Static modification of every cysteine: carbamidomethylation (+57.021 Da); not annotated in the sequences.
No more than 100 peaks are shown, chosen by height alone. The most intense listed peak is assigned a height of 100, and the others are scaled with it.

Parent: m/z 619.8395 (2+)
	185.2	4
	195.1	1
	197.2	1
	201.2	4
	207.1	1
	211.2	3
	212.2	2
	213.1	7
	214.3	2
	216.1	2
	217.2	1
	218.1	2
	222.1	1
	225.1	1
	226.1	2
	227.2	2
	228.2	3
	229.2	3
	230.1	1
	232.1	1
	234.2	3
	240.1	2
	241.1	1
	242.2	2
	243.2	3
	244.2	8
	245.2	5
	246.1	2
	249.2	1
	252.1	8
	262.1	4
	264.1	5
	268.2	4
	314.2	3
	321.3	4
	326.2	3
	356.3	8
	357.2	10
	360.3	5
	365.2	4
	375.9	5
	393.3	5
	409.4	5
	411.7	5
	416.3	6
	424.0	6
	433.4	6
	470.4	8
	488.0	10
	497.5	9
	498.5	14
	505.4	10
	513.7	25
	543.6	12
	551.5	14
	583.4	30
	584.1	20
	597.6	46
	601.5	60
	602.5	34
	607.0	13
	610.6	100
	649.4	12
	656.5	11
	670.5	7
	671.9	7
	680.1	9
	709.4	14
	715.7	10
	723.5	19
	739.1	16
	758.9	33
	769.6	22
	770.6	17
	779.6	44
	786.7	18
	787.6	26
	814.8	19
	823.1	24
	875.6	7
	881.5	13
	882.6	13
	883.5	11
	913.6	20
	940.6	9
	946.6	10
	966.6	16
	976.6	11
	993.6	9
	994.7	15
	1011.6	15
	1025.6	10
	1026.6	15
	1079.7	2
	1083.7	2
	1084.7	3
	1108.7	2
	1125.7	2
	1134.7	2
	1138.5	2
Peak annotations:
  656.5 y(6)
  769.6 y(7)
  882.6 y(8)
  1011.6 y(9)
  228.2 b(2)
  357.2 b(3)
  470.4 b(4)
  583.4 b(5)
  1084.7 b(10)
  993.6 y(9)-H2O
  994.7 y(9)-NH3
  211.2 b(2)-NH3
  610.6 prec-H2O++
Putative IDs:
* INEIIDETGVK[+8.0142] | almost certain, 98%
Formula: C47[13C]6H91N11[15N]2O20
Error: -0.1 ppm
Share of listed intensity explained: 23%
Cleavages seen: 5 of 10
Source protein: Polyribonucleotide nucleotidyltransferase (pnp, A6QGH3)
Protein's organism: Staphylococcus aureus

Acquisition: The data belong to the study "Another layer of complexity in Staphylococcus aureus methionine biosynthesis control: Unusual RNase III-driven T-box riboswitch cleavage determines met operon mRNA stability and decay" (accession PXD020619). Sample species: Staphylococcus aureus subsp. aureus str. Newman. Sample details: strain: Newman; material: cells; medium: chemically defined medium without methionine; treatment: methionine addition after methionine deprivation; dose: 10 mM methionine. Protein digestion was performed with trypsin. Fragment masses are of low resolution, good to about 0.5 m/z.